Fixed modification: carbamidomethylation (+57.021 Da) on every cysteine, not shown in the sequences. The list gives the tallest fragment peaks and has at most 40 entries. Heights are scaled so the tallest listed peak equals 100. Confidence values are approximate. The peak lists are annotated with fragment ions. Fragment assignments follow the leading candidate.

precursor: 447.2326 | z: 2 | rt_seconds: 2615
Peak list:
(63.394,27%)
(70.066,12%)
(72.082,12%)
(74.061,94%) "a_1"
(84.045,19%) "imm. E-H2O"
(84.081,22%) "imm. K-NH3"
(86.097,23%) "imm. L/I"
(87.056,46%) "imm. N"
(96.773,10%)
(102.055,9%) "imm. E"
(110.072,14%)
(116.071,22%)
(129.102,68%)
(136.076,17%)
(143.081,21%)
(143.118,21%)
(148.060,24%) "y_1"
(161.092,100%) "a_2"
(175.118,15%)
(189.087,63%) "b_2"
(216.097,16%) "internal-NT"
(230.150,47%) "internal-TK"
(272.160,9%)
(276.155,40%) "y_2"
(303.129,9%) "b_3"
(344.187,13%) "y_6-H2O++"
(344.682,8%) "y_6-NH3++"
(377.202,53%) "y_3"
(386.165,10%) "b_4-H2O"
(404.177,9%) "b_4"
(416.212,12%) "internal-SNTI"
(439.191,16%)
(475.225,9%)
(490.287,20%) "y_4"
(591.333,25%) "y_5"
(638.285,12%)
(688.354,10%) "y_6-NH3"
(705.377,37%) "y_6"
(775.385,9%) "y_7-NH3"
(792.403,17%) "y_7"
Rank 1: TSNTITKE (confidence 0.99)
PTMs: none
Formula: C36H64N10O16
Monoisotopic mass: 892.4502 Da
Precursor error: +0.5 ppm
Share of listed intensity explained: 72%
Neutral mass: 892.451 Da
Peptide ends: one end was not made by the enzyme
Stretches of unproven order: none

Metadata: Conditions of this sample: organism: Synechococcus; treatment: cyanophage infection. Cleaved with trypsin. Note that the data were acquired on Q Exactive with HCD fragmentation.